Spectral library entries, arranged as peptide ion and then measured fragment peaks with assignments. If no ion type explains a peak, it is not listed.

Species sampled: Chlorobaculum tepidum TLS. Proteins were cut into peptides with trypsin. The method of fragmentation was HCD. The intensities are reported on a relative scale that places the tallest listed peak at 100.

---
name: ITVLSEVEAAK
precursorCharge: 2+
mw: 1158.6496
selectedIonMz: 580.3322
data:
  185.165: 14  # internal VL-CO
  187.144: 46  # a2
  197.129: 50  # b2-H2O
  200.140: 5  # y2-H2O
  201.123: 16  # y2-NH3
  211.107: 3  # internal EV-H2O
  213.160: 6  # internal VL
  215.139: 37  # b2
  217.082: 5  # internal SE
  218.150: 7  # y2
  229.118: 5  # internal EV
  272.124: 3  # internal EAA
  289.187: 18  # y3
  296.197: 49  # b3-H2O
  300.156: 7  # internal VEA
  312.157: 3  # internal LSE-H2O
  314.208: 13  # b3
  316.151: 6  # internal SEV
  330.166: 5  # internal LSE
  371.193: 3  # internal VEAA
  400.219: 5  # y4-H2O
  418.230: 19  # y4
  423.730: 3  # y8(2+)
  429.236: 5  # internal VLSE
  445.194: 5  # internal SEVE
  517.298: 17  # y5
  629.315: 5  # y6-NH3
  646.341: 12  # y6
  715.361: 3  # y7-H2O
  733.373: 98  # y7
  828.445: 3  # y8-H2O
  846.456: 100  # y8
  927.517: 3  # y9-H2O
  945.524: 75  # y9
  1046.573: 42  # y10
Posterior probability: 99%

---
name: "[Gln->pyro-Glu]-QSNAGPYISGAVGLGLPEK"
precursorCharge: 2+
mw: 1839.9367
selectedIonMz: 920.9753
data:
  227.102: 17  # internal PE
  233.128: 36  # internal PY-CO
  261.123: 20  # internal PY
  295.104: 15  # b3-H2O
  313.114: 26  # b3
  318.144: 10  # internal GPY
  373.208: 100  # y3
  384.152: 34  # b4
  441.173: 47  # b5
  543.314: 20  # y5
  673.293: 15  # a7
  701.290: 13  # b7
  713.415: 13  # y7
  940.547: 19  # y10
  1027.577: 75  # y11
  1140.665: 23  # y12
Posterior probability: 99%

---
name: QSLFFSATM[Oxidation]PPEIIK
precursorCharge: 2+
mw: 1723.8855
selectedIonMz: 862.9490
data:
  188.103: 6  # a2
  195.113: 4  # internal PP
  198.087: 14  # b2-H2O
  199.071: 4  # b2-NH3
  201.124: 4  # internal SL
  216.098: 27  # b2
  227.103: 4  # internal PE
  242.187: 3  # y2-H2O
  260.197: 4  # y2
  311.171: 30  # b3-H2O
  312.155: 7  # b3-NH3
  324.155: 18  # internal PPE
  329.182: 28  # b3
  340.187: 4  # internal PEI
  348.194: 4  # internal SLF
  373.282: 4  # y3
  437.240: 30  # internal PPEI
  458.240: 10  # b4-H2O
  459.224: 11  # b4-NH3
  476.252: 4  # b4
  550.325: 15  # internal PPEII
  599.376: 9  # y5
  605.310: 5  # b5-H2O
  678.419: 9  # y6-H2O
  696.430: 100  # y6
  779.465: 10  # y7-CH4SO
  843.465: 7  # y7
  880.516: 10  # y8-CH4SO
  944.510: 10  # y8
  951.552: 9  # y9-CH4SO
  1011.455: 6  # b9-H2O
  1015.549: 9  # y9
  1038.584: 26  # y10-CH4SO
  1102.582: 18  # y10
  1185.653: 22  # y11-CH4SO
  1249.649: 17  # y11
  1332.715: 12  # y12-CH4SO
  1396.724: 5  # y12
  1445.801: 5  # y13-CH4SO
  1509.811: 4  # y13
Posterior probability: 99%

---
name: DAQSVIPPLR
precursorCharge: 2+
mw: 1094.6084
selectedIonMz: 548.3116
data:
  183.149: 7  # internal IP-CO
  187.071: 20  # b2
  211.144: 5  # internal IP
  297.119: 6  # b3-H2O
  315.129: 11  # b3
  384.151: 27  # b4-H2O
  385.256: 6  # y3
  402.162: 8  # b4
  446.274: 13  # y8-H2O(2+)
  464.298: 5  # y4-H2O
  465.282: 17  # y4-NH3
  482.308: 100  # y4
  483.220: 13  # b5-H2O
  501.229: 4  # b5
  595.393: 68  # y5
  694.461: 24  # y6
  781.492: 66  # y7
  892.526: 5  # y8-NH3
  909.555: 6  # y8
Posterior probability: 99%